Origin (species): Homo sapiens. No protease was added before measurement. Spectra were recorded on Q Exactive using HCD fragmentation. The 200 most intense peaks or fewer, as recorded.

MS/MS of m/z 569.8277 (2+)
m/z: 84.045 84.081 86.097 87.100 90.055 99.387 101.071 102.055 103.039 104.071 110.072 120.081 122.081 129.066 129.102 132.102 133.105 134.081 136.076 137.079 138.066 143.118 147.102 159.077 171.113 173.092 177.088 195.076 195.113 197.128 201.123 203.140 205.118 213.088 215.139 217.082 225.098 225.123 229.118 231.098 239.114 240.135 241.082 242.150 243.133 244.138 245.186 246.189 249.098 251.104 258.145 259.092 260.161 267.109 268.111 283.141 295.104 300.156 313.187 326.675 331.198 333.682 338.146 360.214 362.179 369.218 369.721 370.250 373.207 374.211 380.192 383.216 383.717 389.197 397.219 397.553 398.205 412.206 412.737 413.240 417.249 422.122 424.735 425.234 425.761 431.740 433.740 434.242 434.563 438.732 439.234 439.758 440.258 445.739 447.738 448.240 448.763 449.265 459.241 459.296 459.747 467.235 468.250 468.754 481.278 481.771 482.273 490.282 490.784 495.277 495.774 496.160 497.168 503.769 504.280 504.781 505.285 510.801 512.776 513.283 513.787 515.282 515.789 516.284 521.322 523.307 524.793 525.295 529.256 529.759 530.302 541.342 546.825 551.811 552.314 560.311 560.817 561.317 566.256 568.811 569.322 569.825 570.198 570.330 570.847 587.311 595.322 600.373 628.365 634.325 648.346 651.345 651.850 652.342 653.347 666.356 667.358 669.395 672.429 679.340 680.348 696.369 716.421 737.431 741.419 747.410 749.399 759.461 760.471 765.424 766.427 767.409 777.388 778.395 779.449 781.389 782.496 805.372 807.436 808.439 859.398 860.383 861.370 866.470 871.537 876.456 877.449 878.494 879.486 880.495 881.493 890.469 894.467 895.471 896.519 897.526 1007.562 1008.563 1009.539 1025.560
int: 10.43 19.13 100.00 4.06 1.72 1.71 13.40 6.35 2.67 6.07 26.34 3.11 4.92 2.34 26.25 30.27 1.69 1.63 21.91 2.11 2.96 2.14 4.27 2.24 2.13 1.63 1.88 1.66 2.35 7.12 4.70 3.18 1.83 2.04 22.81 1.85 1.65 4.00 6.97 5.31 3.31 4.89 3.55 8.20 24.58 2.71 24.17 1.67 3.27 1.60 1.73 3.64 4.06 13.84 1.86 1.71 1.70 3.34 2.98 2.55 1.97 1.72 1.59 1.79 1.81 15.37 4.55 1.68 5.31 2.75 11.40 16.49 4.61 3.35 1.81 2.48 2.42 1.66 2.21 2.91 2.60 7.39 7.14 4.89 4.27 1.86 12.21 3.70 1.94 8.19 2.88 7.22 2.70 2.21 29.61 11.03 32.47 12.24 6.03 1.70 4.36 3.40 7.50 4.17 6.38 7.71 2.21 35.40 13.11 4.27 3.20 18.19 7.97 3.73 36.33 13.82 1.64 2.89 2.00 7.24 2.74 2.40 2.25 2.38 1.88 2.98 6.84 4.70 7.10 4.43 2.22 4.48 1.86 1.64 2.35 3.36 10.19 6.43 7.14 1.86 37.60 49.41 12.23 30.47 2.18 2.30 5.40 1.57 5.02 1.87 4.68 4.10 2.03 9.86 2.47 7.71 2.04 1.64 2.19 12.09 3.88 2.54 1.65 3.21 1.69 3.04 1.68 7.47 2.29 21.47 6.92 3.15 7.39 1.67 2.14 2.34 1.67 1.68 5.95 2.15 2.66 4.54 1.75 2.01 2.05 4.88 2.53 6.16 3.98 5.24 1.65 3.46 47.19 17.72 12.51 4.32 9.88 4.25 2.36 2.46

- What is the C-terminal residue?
  Leucine or isoleucine, written L/I.

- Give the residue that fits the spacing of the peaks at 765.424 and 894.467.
  The step is 129.043; glutamate (E) has residue mass 129.043 and matches it.

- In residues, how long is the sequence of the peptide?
  Number of residues: 10.

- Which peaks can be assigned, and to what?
  132.102 y1+ +L, 245.186 y2+ +I, 672.429 y6+, 759.461 y7+ +S, 896.519 y8+ +H, 448.763 y8++, 1025.560 y9+ +E, 513.283 y9++, 243.133 b2+ +IE, 380.192 b3+ +H, 595.322 b5+ +SK, 666.356 b6+ +A, 333.682 b6++, 765.424 b7+ +V, 383.216 b7++, 894.467 b8+ +E, 447.738 b8++, 504.280 b9++ +I, 879.486 y8-NH3+, 439.758 y8-H2O++, 225.123 b2-H2O+, 362.179 b3-H2O+, 648.346 b6-H2O+, 747.410 b7-H2O+, 876.456 b8-H2O+, 877.449 b8-NH3+, 438.732 b8-H2O++, 495.277 b9-H2O++, 215.139 a2+, 737.431 a7+, 866.470 a8+, 560.817 p-H2O++, 569.825 p++, 143.118 internal-AV-CO, 171.113 internal-AV, 201.123 internal-VE-CO, 225.098 internal-HS, 229.118 internal-VE, 239.114 internal-EH-CO, 249.098 internal-EH-H2O, 267.109 internal-EH, 300.156 internal-AVE, 413.240 internal-AVEI, 84.045 imm(E-H2O), 84.081 imm(K-NH3), 86.097 imm(L/I), 102.055 imm(E), 110.072 imm(H), 87.100 imm(L/I) 13C, 133.105 y1+ 13C, 244.138 b2+ 13C, 246.189 y2+ 13C, 268.111 internal-EH 13C, 383.717 b7++ 13C, 439.234 b8-H2O++ 13C, 440.258 y8-H2O++ 13C, 448.240 b8++ 13C, 449.265 y8++ 13C, 504.781 b9++ 13C, 505.285 b9++ 13C2, 513.787 y9++ 13C, 561.317 p-H2O++ 13C, 570.330 p++ 13C, 667.358 b6+ 13C, 760.471 y7+ 13C, 766.427 b7+ 13C, 895.471 b8+ 13C, 897.526 y8+ 13C

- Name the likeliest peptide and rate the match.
  IEHSKAVEIL (confidence 0.99)

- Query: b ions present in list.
  b2, b3, b5, b6, b7, b8 and b9.

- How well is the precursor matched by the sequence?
  Against the calculated m/z of 569.8270, the error is +1.3 ppm.

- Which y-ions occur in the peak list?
  y1, y2, y6, y7, y8 and y9.

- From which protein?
  PDZ domain-containing protein 11 (PDZD11, Q5EBL8), residues 105 to 114.